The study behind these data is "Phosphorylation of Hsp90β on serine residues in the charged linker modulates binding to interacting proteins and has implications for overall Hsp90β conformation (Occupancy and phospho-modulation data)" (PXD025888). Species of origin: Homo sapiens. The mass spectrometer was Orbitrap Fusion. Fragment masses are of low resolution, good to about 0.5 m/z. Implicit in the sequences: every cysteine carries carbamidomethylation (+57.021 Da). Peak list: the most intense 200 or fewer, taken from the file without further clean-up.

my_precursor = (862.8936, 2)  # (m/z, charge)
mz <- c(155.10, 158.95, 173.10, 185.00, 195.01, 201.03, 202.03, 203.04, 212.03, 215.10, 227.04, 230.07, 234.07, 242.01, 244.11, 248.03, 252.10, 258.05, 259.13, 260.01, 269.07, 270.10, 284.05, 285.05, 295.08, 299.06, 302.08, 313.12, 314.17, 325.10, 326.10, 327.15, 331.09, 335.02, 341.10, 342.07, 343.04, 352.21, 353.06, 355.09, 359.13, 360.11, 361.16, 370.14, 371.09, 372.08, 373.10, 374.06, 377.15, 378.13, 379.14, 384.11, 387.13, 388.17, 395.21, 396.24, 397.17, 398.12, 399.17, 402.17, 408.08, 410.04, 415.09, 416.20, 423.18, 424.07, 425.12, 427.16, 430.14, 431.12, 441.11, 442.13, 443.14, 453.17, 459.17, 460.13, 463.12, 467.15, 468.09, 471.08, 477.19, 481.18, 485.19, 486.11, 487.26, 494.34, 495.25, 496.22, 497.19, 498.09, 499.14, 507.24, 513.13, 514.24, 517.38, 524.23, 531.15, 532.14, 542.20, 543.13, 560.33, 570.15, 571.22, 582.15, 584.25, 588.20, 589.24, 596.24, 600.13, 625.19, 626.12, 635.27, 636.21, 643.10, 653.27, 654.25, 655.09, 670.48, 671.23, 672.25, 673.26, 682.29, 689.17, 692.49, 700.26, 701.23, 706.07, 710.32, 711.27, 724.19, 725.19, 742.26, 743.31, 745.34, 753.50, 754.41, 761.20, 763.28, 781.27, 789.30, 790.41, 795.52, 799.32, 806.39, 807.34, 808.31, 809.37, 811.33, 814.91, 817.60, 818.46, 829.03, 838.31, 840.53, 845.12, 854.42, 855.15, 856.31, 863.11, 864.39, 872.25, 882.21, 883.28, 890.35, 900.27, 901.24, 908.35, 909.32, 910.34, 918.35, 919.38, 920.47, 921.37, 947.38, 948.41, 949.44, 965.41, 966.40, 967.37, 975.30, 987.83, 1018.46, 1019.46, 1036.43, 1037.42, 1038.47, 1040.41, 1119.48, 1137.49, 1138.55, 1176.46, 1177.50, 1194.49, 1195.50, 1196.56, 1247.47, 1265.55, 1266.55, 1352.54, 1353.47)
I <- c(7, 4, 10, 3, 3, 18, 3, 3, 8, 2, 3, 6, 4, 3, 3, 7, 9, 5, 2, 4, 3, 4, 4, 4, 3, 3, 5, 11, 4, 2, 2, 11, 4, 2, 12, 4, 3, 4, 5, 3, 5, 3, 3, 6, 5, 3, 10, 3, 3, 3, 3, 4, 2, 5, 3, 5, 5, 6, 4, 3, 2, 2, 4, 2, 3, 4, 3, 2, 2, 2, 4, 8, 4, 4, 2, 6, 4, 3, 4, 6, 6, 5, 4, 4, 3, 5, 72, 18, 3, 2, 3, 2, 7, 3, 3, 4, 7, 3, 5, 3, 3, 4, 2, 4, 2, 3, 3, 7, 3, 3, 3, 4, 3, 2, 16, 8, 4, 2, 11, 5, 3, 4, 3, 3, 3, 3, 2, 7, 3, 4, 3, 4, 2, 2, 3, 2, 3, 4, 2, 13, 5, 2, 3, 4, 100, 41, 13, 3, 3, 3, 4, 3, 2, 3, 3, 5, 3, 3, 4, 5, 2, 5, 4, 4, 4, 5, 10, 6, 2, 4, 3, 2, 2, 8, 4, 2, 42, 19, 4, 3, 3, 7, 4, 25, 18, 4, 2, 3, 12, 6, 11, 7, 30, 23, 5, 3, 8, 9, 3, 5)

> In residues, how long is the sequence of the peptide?
20 amino acid residues.

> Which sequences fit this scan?
AEGDSAGTAGTPGGTPAGDK[+8.0142] (0.99)

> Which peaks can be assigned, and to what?
807.34 y9, 495.25 y5, 965.41 y11, 808.31 y9 isotope, 1194.49 y14, 1036.43 y12, 1195.50 y14 isotope, 966.40 y11 isotope, 1037.42 y12 isotope, 201.03 b2, 496.22 y5 isotope, 653.27 y7, 789.30 y9-18 or a10, 1137.49 y13, 671.23 b8-18, 327.15 y3, 1176.46 y14-18, 173.10 a2, 908.35 y10, 373.10 b4, 252.10 y2-18, 442.13 b5-18, 947.38 y11-18, 1265.55 y15, 654.25 y7 isotope, 155.10 y1, 710.32 y8, 513.13 b6-18, 1018.46 y12-18, 596.24 y6, 531.15 b6, 460.13 b5, 398.12 y4, 909.32 y10 isotope, 1138.55 y13 isotope, 230.07 a3, 258.05 b3, 672.25 b8-18 isotope, 635.27 y7-18, 900.27 b11-18, 570.15 b7-18, 270.10 y2, 742.26 b9-18, 443.14 b5-18 isotope, 918.35 b11, 1119.48 y13-18, 514.24 b6-18 isotope, 689.17 b8, 355.09 b4-18, 532.14 b6 isotope, 919.38 b11 isotope, 374.06 b4 isotope, 711.27 y8 isotope, 588.20 b7

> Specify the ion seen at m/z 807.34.
Peak m/z 807.34 -> y9: the last 9 residues (PGGTPAGDK), charge 1+.

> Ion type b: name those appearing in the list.
b2, b3, b4, b5, b6, b7, b8 and b11.